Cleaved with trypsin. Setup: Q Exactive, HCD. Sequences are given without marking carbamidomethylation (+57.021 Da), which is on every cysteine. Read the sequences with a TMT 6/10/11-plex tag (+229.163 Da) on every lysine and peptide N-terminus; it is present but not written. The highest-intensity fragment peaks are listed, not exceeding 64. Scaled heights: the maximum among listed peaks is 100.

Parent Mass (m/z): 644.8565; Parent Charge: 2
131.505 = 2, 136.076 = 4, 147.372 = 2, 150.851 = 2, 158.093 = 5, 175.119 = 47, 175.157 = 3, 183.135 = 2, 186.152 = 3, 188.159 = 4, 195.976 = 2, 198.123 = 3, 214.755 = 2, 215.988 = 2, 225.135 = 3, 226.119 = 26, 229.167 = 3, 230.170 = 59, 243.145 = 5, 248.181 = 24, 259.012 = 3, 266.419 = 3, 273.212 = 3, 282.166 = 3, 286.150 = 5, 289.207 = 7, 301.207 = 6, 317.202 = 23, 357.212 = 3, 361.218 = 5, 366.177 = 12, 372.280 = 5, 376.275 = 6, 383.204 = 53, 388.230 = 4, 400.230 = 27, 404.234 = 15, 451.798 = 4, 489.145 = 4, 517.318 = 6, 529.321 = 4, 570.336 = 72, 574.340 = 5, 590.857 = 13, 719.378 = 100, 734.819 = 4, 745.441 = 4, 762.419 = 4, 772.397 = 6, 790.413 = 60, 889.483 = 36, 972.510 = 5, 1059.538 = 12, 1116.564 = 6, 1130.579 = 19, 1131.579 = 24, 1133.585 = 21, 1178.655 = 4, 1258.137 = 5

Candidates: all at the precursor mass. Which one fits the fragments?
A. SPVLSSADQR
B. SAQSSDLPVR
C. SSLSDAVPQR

Result: C, SSLSDAVPQR. b and y ions with a match: 3 for A, 3 for B and 11 for C.

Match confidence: 0.99
Interpreted peaks: 158.09 [y(1)-NH3]; 175.12 [y(1)]; 198.12 [int(PQ-CO)]; 226.12 [int(PQ)]; 230.17 [cleaved tag]; 286.15 [y(2)-NH3]; 289.21 [a(1)]; 317.20 [b(1)]; 383.20 [y(3)-NH3]; 400.23 [y(3)]; 404.23 [b(2)]; 517.32 [b(3)]; 570.34 [y(5)]; 719.38 [b(5)]; 762.42 [a(6)]; 772.40 [y(7)]; 790.41 [b(6)]; 889.48 [b(7)]; 972.51 [y(9)]